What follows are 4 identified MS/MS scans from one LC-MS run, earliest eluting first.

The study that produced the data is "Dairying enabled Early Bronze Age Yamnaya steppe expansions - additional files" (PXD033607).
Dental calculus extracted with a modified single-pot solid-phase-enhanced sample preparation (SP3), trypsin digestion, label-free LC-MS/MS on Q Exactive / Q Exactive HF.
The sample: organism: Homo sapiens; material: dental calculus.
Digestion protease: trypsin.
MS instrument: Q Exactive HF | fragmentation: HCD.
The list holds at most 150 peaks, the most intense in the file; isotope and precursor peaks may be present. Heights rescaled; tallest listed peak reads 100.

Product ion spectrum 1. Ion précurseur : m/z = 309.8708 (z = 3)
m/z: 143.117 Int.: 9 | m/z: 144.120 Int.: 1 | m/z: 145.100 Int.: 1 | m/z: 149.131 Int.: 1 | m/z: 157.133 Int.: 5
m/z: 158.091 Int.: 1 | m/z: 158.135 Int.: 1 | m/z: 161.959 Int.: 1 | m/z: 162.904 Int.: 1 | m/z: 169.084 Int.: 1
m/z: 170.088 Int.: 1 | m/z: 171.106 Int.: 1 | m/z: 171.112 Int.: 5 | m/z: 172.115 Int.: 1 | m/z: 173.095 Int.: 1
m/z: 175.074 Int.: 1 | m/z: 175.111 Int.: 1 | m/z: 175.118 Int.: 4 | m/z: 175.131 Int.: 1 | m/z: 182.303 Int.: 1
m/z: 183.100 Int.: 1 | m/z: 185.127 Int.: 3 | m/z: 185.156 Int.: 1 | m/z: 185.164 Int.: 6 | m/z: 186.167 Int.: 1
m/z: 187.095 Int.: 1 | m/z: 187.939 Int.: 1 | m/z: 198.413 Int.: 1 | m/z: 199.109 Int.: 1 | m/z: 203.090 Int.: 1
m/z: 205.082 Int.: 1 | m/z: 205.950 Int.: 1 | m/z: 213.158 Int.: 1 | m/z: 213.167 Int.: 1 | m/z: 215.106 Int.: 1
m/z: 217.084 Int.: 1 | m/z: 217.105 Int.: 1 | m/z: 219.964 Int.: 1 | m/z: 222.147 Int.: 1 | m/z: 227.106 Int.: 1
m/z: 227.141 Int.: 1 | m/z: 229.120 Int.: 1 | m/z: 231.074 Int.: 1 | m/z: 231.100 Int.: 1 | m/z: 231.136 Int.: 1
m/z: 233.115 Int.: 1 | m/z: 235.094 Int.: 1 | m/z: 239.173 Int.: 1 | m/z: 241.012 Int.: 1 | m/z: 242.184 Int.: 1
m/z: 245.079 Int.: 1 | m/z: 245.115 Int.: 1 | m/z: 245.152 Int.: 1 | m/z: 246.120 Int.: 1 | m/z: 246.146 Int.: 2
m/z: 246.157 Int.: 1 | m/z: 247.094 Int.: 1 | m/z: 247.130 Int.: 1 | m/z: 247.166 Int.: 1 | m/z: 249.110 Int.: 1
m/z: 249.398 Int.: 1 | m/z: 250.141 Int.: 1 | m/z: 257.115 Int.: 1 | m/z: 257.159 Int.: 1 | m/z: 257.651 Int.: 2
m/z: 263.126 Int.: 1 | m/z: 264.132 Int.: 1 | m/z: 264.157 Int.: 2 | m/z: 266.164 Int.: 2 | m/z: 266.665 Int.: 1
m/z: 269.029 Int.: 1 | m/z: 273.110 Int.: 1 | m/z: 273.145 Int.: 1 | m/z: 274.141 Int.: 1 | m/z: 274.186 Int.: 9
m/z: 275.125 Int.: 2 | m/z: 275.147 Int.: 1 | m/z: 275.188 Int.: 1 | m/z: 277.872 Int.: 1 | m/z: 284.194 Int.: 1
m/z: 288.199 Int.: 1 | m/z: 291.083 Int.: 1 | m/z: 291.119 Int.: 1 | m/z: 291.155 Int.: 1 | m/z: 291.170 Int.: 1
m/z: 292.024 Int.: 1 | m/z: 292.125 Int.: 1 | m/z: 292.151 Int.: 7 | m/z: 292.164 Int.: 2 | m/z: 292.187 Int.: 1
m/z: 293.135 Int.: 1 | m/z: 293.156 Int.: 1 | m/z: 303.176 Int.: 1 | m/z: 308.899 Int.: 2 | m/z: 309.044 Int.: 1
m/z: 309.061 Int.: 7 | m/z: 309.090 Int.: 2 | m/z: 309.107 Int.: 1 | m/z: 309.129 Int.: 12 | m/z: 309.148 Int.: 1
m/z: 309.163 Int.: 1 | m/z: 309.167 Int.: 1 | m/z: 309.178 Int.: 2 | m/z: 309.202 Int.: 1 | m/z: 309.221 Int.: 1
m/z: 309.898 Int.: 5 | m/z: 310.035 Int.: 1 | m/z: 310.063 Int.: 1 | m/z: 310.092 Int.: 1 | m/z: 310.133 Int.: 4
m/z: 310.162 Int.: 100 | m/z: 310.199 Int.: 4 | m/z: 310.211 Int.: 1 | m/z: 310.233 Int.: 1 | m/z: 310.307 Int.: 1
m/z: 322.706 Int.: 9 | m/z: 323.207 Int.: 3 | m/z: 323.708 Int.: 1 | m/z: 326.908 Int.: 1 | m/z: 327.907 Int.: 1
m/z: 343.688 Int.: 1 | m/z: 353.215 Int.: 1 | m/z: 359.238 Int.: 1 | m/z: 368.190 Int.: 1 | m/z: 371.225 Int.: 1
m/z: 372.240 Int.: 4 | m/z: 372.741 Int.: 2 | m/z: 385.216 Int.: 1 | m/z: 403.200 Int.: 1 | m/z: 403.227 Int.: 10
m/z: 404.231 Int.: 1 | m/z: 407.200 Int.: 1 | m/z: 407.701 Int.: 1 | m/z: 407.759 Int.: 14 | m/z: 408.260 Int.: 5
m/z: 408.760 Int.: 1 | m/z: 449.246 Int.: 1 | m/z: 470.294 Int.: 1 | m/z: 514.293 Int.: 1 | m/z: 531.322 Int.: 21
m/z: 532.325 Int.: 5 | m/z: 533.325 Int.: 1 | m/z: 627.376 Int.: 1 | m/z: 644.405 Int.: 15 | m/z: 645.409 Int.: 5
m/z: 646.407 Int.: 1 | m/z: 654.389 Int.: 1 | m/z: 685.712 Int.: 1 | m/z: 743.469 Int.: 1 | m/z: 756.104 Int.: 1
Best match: IAVIKEVR
Confidence in the match: 99%
Share of listed intensity explained: 44% | Backbone bonds with an ion: 7 of 7 | Precursor neutral mass: 926.591 Da | Order not shown by the fragments: none
Peak identities:
mz,ion
143.117,internal-AV-CO
144.120,internal-AV-CO isotope
157.133,a2
158.091,y1-NH3
158.135,a2 isotope
171.112,internal-AV
172.115,internal-AV isotope
175.118,y1
185.127,b2
185.164,internal-VI-CO
186.167,internal-VI-CO isotope
213.158,internal-VI
242.184,internal-IK
257.159,y2-NH3
257.651,y4-NH3++
266.164,y4++
266.665,y4++ isotope
274.186,y2
275.188,y2 isotope
284.194,b3
322.706,y5++
323.207,y5++ isotope
323.708,y5++ 2nd isotope
353.215,internal-IKE-H2O
371.225,internal-IKE
372.240,y6++
372.741,y6++ isotope
385.216,y3-H2O
403.227,y3
404.231,y3 isotope
407.759,y7++
408.260,y7++ isotope
408.760,y7++ 2nd isotope
470.294,internal-VIKE
514.293,y4-NH3
531.322,y4
532.325,y4 isotope
533.325,y4 2nd isotope
627.376,y5-NH3
644.405,y5
645.409,y5 isotope
646.407,y5 2nd isotope
743.469,y6

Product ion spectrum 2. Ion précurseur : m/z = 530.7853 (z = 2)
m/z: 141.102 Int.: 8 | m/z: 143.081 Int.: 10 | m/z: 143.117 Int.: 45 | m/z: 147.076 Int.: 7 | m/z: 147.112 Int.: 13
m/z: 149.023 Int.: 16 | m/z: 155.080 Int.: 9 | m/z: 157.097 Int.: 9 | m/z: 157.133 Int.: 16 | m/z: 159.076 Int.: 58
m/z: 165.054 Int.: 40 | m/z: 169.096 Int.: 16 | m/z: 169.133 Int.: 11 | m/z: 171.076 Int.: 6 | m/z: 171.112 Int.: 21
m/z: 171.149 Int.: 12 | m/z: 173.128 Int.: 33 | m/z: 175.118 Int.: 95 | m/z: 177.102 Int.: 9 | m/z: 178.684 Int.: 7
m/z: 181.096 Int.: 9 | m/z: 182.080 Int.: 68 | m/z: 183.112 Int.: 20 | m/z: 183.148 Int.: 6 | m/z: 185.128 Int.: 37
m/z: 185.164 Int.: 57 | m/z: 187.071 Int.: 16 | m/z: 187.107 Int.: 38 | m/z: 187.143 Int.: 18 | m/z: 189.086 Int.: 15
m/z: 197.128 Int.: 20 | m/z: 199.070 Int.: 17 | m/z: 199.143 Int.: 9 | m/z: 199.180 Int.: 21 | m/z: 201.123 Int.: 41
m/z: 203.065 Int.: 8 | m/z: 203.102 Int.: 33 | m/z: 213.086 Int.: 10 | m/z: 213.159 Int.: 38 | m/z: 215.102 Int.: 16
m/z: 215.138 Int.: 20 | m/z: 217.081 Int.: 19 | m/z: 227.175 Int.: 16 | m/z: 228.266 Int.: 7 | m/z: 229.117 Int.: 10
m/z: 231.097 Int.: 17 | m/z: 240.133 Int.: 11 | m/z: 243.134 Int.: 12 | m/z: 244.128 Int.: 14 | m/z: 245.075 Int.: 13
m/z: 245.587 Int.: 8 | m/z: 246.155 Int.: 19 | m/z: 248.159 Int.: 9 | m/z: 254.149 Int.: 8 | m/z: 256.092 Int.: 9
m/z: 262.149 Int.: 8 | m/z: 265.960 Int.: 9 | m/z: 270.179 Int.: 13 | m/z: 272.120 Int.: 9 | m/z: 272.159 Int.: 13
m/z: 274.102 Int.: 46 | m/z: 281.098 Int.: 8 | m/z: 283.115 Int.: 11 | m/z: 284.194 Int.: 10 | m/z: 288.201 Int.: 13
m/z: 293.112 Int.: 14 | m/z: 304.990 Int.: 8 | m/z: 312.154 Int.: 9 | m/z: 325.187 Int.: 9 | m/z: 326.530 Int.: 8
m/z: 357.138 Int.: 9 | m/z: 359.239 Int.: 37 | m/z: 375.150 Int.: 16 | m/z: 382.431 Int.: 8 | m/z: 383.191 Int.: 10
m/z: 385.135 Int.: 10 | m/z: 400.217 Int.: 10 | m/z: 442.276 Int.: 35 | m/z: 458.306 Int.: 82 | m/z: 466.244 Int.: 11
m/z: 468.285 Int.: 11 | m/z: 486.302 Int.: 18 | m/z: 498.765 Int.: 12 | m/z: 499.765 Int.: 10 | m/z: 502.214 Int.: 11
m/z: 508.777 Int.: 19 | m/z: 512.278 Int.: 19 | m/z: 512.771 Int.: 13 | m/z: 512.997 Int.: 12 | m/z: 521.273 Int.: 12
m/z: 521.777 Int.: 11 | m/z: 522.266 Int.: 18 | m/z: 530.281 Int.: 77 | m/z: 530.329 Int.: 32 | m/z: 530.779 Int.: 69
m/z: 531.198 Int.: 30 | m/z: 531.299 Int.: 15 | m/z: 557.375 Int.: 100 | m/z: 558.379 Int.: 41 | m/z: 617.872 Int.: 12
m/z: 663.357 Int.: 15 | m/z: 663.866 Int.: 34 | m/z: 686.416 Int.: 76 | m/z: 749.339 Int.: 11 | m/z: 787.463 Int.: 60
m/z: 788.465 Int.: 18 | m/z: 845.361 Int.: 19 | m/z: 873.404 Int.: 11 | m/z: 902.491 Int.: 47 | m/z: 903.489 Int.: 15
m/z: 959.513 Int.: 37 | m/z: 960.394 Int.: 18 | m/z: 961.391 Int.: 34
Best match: TGDTEVVLAR
Confidence in the match: 99%
Share of listed intensity explained: 35% | Backbone bonds with an ion: 9 of 9 | Precursor neutral mass: 1059.556 Da | Order not shown by the fragments: none
Peak identities:
mz,ion
159.076,b2
175.118,y1
246.155,y2
256.092,b3-H2O
274.102,b3
284.194,internal-VLA
357.138,b4-H2O
359.239,y3
375.150,b4
458.306,y4
522.266,prec-NH3++
530.779,prec++
557.375,y5
558.379,y5 isotope
686.416,y6
787.463,y7
788.465,y7 isotope
902.491,y8
903.489,y8 isotope
959.513,y9

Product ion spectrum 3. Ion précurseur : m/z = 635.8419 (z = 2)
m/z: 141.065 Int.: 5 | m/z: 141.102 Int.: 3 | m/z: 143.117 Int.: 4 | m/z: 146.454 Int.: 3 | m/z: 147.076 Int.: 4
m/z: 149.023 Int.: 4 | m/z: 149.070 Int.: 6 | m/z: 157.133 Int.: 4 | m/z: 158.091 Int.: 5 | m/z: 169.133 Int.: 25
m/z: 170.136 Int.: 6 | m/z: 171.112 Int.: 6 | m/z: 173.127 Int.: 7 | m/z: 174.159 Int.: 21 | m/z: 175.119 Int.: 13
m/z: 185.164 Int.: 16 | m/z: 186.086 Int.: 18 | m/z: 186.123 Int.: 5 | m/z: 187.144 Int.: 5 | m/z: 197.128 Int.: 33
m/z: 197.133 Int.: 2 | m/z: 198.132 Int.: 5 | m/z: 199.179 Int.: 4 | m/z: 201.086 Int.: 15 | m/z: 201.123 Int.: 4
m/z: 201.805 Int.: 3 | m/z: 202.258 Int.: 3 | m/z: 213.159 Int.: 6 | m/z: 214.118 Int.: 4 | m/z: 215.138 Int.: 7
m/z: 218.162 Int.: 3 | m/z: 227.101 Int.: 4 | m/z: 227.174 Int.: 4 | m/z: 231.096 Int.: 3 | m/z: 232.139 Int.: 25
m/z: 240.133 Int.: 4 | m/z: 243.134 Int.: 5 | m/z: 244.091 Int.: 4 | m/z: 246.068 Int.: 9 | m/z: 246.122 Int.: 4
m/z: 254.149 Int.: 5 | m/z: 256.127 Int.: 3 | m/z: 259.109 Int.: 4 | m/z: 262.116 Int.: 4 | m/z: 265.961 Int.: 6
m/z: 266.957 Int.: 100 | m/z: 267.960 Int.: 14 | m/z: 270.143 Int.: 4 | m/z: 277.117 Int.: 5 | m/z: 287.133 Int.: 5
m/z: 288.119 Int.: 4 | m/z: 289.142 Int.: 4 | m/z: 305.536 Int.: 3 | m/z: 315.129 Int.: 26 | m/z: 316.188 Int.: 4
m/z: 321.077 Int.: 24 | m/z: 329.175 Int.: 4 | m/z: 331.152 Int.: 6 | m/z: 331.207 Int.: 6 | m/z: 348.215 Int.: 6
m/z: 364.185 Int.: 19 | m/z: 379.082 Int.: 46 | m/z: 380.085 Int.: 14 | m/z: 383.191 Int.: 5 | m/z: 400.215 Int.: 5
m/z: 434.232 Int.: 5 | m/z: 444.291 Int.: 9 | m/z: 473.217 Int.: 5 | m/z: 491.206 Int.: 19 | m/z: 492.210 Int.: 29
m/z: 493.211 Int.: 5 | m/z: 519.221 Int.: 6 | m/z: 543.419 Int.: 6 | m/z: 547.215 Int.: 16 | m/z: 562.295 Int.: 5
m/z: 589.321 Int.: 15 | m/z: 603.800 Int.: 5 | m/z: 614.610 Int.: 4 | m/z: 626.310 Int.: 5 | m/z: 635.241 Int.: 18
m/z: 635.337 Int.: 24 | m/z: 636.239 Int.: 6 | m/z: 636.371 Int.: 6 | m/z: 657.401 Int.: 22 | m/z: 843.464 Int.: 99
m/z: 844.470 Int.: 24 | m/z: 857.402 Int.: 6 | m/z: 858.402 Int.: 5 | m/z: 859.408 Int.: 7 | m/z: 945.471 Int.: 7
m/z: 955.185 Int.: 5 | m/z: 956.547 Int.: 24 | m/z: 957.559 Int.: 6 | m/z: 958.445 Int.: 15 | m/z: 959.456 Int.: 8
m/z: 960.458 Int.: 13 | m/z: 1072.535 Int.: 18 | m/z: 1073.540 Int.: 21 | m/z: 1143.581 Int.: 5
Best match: GGAEIGENVIVGR
Confidence in the match: 99%
Share of listed intensity explained: 25% | Backbone bonds with an ion: 8 of 12 | Precursor neutral mass: 1269.669 Da | Order not shown by the fragments: G1-A3, G6-E7, N8-V9
Peak identities:
mz,ion
158.091,a3
175.119,y1
186.086,b3
232.139,y2
287.133,a4
315.129,b4
331.207,y3
444.291,y4
657.401,y6
843.464,y8
844.470,y8 isotope
956.547,y9
957.559,y9 isotope

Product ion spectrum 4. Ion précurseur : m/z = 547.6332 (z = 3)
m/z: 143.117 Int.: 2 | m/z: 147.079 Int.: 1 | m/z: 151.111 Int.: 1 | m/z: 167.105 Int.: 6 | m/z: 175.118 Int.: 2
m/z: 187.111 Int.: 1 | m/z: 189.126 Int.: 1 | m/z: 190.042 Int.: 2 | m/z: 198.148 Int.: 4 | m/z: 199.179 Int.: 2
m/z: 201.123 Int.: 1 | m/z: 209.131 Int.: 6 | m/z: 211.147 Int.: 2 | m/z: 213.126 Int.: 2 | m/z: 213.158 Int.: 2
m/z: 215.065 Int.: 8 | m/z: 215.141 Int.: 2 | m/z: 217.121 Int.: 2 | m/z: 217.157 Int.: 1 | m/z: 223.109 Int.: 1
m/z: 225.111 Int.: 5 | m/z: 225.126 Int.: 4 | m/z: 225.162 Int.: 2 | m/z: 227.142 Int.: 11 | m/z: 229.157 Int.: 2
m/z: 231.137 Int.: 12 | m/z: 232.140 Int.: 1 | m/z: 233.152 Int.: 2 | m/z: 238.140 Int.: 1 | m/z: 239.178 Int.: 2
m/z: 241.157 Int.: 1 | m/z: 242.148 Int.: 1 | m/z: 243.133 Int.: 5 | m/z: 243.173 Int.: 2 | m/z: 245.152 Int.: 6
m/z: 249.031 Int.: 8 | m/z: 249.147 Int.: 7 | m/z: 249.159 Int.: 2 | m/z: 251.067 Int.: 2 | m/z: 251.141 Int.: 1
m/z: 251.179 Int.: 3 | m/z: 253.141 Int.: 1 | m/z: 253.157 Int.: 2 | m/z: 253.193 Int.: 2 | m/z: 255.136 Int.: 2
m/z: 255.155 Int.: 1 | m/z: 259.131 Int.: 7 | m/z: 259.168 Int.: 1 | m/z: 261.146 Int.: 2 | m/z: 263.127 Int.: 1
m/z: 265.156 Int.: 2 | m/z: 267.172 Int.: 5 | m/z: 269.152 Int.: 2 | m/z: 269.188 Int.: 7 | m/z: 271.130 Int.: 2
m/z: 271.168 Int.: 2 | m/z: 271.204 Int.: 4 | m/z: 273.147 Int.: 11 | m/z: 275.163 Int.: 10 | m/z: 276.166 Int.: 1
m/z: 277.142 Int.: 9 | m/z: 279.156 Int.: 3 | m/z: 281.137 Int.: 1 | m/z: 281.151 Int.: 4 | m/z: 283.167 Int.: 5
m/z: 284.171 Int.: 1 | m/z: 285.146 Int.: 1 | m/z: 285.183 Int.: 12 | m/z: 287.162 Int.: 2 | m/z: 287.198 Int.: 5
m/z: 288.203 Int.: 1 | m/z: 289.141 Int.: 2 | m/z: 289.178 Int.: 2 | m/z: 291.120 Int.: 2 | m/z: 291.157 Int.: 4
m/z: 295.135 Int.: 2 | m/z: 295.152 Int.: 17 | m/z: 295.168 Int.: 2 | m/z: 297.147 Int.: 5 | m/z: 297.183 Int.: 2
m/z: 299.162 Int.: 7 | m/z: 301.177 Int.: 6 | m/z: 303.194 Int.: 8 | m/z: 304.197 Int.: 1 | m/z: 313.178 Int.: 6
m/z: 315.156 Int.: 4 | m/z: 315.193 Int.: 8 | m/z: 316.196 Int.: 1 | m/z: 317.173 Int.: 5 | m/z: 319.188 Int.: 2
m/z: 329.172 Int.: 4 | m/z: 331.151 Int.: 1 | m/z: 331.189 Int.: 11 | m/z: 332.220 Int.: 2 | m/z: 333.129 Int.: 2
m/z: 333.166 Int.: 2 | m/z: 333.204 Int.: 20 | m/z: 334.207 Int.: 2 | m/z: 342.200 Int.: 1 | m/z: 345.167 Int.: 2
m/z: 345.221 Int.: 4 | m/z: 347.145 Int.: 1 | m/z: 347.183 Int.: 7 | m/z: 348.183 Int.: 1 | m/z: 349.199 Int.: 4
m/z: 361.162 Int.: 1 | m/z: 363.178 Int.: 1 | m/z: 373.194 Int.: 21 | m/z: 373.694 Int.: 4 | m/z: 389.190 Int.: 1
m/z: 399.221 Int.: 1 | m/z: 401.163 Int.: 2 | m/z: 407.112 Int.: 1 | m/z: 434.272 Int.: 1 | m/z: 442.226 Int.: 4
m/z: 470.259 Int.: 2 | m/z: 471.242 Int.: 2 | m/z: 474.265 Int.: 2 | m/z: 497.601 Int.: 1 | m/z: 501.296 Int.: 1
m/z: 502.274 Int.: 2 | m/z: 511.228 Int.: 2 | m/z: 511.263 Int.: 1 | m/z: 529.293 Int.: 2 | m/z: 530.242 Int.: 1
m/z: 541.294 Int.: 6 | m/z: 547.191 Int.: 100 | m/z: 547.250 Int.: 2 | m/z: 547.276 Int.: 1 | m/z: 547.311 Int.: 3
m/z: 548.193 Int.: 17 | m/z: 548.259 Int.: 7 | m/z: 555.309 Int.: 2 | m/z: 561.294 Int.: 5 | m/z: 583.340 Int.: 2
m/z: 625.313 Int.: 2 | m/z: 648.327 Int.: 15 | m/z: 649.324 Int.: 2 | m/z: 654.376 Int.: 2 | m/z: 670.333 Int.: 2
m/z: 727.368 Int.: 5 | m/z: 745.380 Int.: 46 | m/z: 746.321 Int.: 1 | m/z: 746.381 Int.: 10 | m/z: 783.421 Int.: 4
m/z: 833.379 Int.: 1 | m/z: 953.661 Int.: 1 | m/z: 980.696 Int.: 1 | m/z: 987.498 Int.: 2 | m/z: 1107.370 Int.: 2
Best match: AAGIEVLEIPSSELGR
Confidence in the match: 99%
Share of listed intensity explained: 21% | Backbone bonds with an ion: 10 of 15 | Precursor neutral mass: 1639.878 Da | Order not shown by the fragments: A1-E5, L14-G15
Peak identities:
mz,ion
175.118,y1
242.148,internal-AGI
281.151,y5++
342.200,internal-IEV
345.221,y3
373.194,y7++
373.694,y7++ isotope
399.221,internal-GIEV
401.163,internal-PSSE
442.226,b5
471.242,internal-EVLE
474.265,y4
541.294,b6
561.294,y5
648.327,y6
654.376,b7
727.368,y7-H2O
745.380,y7
746.381,y7 isotope
783.421,b8
987.498,y9